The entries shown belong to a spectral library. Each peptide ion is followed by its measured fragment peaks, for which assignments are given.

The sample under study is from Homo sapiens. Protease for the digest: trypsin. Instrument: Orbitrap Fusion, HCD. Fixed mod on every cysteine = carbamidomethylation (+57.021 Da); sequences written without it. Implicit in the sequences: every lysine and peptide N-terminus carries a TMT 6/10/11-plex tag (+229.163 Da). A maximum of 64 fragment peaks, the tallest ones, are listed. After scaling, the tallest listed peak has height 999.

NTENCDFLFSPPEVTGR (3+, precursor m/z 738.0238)
120.081 <999> "F immonium"
133.043 <58> "C(cam) immonium"
136.076 <32>
157.096 <72> "internal-SP-CO"
158.091 <26> "y1-NH3"
175.119 <78> "y1"
184.071 <25>
185.092 <36> "internal-SP"
199.108 <28> "internal-PE-CO"
207.113 <22> "internal-FS-CO"
226.270 <25>
227.102 <66> "internal-PE"
230.170 <101> "cleaved tag"
232.141 <28> "y2"
233.165 <43>
235.107 <50> "internal-FS"
248.180 <35>
276.064 <76> "internal-CD"
278.650 <31>
287.654 <25>
324.155 <54> "internal-PPE"
326.171 <37> "internal-PEV"
329.679 <92> "y6++"
333.188 <43> "y3"
344.213 <79> "b1"
344.677 <51>
353.188 <30>
376.275 <38>
378.206 <162> "y7++"
379.185 <54>
390.107 <36> "internal-NCD"
395.230 <25>
417.268 <23> "a2"
423.223 <38> "internal-PPEV"
424.692 <33>
432.256 <105> "y4"
445.260 <99> "b2"
546.306 <32> "a3"
561.299 <51> "y5"
574.302 <262> "b3"
598.320 <29>
599.311 <25>
618.289 <22>
658.351 <281> "y6"
688.345 <198> "b4"
695.372 <42>
720.372 <24>
731.373 <26>
755.404 <414> "y7"
757.395 <40>
820.382 <22> "a5"
842.436 <305> "y8"
848.376 <37> "b5"
891.422 <28>
946.381 <52> "b6-NH3"
962.417 <26>
963.404 <762> "b6"
971.494 <31> "y9-H2O"
989.504 <286> "y9"
1082.479 <81> "a7"
1102.590 <71> "y10"
1110.471 <250> "b7"
1195.555 <29> "a8"
1223.558 <74> "b8"
How sure: confident, 99%

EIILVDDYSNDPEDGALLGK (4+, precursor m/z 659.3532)
120.081 <535>
133.043 <82>
136.075 <667> "Y immonium"
159.092 <100>
175.119 <81>
199.108 <72> "internal-PE-CO"
208.097 <155>
213.161 <66> "internal-LV"
226.270 <303>
227.103 <126> "internal-PE"
229.116 <66>
230.170 <730> "cleaved tag"
239.101 <82>
244.092 <60> "internal-DGA"
248.180 <101>
251.104 <61> "internal-YS"
253.091 <90>
257.114 <131>
257.172 <60>
342.134 <67>
343.254 <84>
359.212 <129> "b1"
376.276 <784> "y1"
399.149 <78> "internal-PEDG"
404.180 <89>
432.295 <58>
433.296 <999> "y2"
447.309 <58>
468.280 <92>
470.184 <62>
472.297 <238> "b2"
473.324 <93>
475.343 <62>
489.360 <143>
503.253 <65>
513.334 <172>
546.383 <424> "y3"
547.379 <57>
560.342 <139>
561.360 <79>
585.380 <442> "b3"
590.367 <94>
594.283 <82>
595.381 <57>
601.806 <64>
617.288 <74>
628.356 <60>
631.403 <71>
642.394 <60>
645.383 <59>
670.475 <63> "a4"
687.420 <148>
698.461 <347> "b4"
721.407 <67>
731.347 <70>
741.356 <154>
797.535 <122> "b5"
802.449 <76>
912.562 <101> "b6"
983.480 <111>
1027.572 <230>
1030.512 <63>
1506.775 <61>
1507.713 <65>
How sure: confident, 99%

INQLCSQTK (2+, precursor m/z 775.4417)
133.042 <38> "C(cam) immonium"
136.075 <123>
159.132 <25>
173.149 <55>
175.156 <28>
186.152 <60>
188.159 <41>
213.087 <48>
226.251 <60>
226.284 <103>
229.165 <24>
230.169 <999> "cleaved tag"
243.108 <59> "internal-NQ"
296.105 <25>
315.258 <223> "a1"
331.213 <35>
343.253 <175> "b1"
356.190 <36> "internal-NQL"
376.274 <190> "y1"
457.297 <186> "b2"
474.323 <56>
477.322 <169> "y2"
477.399 <26>
557.358 <153> "a3"
585.355 <230> "b3"
588.347 <32> "y3-NH3"
605.381 <77> "y3"
644.345 <24>
670.442 <57> "a4"
692.410 <172> "y4"
693.429 <33>
698.441 <169> "b4"
753.418 <51>
766.426 <49> "precursor-H2O++"
766.926 <178> "precursor-NH3++"
814.427 <42>
830.468 <42>
852.445 <249> "y5"
858.472 <100> "b5"
917.510 <25> "a6"
945.498 <56> "b6"
962.529 <54>
965.528 <138> "y6"
975.511 <27>
1045.566 <35> "a7"
1073.559 <80> "b7"
1076.573 <25> "y7-NH3"
1093.586 <62> "y7"
1130.580 <42>
1174.580 <53>
1190.613 <59> "y8-NH3"
1191.634 <29>
1192.615 <49>
1207.625 <206> "y8"
1218.585 <41>
1320.718 <84>
1321.705 <38>
1374.727 <48>
1375.734 <64>
1377.742 <62>
1378.715 <49>
1391.750 <183>
1392.751 <204>
1394.757 <281>
How sure: confident, 99%

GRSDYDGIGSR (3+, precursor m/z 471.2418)
136.075 <705> "Y immonium"
137.111 <106>
153.102 <245>
157.126 <104>
158.092 <339> "y1-NH3"
160.288 <118>
165.812 <108>
167.082 <142>
175.119 <395> "y1"
181.097 <184>
186.059 <142>
226.254 <280>
226.285 <389>
230.170 <919> "cleaved tag"
235.748 <114>
245.126 <143> "y2-NH3"
251.669 <134>
257.033 <105>
274.672 <179>
287.188 <337> "b1"
302.143 <140> "y3-NH3"
313.243 <141>
319.173 <391> "y3"
323.178 <742> "b4++"
327.668 <219>
359.211 <444>
362.200 <162>
362.712 <164>
376.193 <999>
376.274 <451>
384.705 <466>
386.254 <141>
397.493 <119>
398.704 <119>
460.259 <174>
462.225 <370> "b6++"
473.291 <131>
487.271 <138>
488.257 <800>
489.276 <756> "y5"
490.317 <662>
490.737 <350> "b7++"
505.280 <329>
556.325 <128>
601.349 <624>
604.306 <216> "y6"
616.315 <603>
618.370 <348>
627.799 <243>
628.323 <434> "b4-NH3"
656.340 <453>
767.366 <302> "y7"
980.471 <141> "b7"
How sure: confident, 99%

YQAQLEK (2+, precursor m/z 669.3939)
173.149 <150>
175.156 <70>
185.746 <41>
186.152 <94>
188.160 <58>
226.271 <277>
229.165 <50>
230.169 <999> "cleaved tag"
243.108 <55>
262.117 <54>
287.191 <82>
303.221 <173>
315.115 <34>
331.217 <346>
376.275 <347> "y1"
450.291 <66>
478.288 <162>
505.317 <333> "y2"
564.333 <45> "a3"
592.329 <230> "b3"
593.320 <41>
609.348 <41>
618.399 <201> "y3"
660.388 <44> "precursor-H2O++"
660.883 <118> "precursor-NH3++"
692.397 <162>
693.386 <42>
720.385 <361> "b4"
729.432 <38> "y4-NH3"
746.459 <113> "y4"
805.479 <71> "a5"
833.463 <185> "b5"
834.483 <55>
860.501 <171>
934.529 <40>
962.513 <218> "b6"
963.498 <61>
980.523 <94>
1007.575 <184>
1108.622 <141>
1163.627 <45>
1164.639 <59>
1165.652 <153>
1165.943 <35>
1180.634 <39>
1181.650 <368>
1182.659 <490>
1183.662 <547>
How sure: probable, 85%